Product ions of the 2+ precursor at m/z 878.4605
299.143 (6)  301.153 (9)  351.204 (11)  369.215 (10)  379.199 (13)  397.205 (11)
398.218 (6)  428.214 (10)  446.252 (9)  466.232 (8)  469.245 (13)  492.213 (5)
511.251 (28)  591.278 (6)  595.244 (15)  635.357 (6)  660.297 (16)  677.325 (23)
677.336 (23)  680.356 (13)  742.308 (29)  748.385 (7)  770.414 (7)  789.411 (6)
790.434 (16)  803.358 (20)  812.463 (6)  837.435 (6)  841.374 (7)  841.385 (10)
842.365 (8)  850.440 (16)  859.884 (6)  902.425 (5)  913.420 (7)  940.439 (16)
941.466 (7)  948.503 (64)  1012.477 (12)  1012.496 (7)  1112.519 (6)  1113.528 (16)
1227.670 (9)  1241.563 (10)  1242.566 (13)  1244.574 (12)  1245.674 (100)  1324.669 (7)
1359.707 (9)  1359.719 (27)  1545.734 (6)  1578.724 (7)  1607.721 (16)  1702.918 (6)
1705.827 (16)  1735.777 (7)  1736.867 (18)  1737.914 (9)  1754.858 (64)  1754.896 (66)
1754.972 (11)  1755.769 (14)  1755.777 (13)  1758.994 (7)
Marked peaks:
1245.674 y13
948.503 y10
511.251 b5
677.325 b7-H2O
677.336 y7
790.434 y8
379.199 b4-H2O
680.356 y14^2
397.205 b4
369.215 a4
446.252 y9^2
301.153 internal SVN
1227.670 y13-H2O
1359.707 y14
466.232 y10-NH3^2
591.278 b6-NH3
Peptide matches:
#1 (pyro)-QVSVNPSIGTLTEGVSGK [good]
PTMs: cyclisation to pyroglutamate on the N-terminus | Formula: C75H126N20O28 | Mass error: +0.8 ppm | Matched intensity: 36% | Bond coverage: 6 of 17 | Taxon: Chryseobacterium nematophagum | Stretches of unproven order: Q1-V4, P6-I8, T12-K18

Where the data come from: The sample was obtained from Chryseobacterium nematophagum. Conditions of this sample: material: culture supernatant (secreted proteins); time: overnight culture; extract: TCA precipitation. Digestion of the proteins employed trypsin. Recorded on timsTOF HT.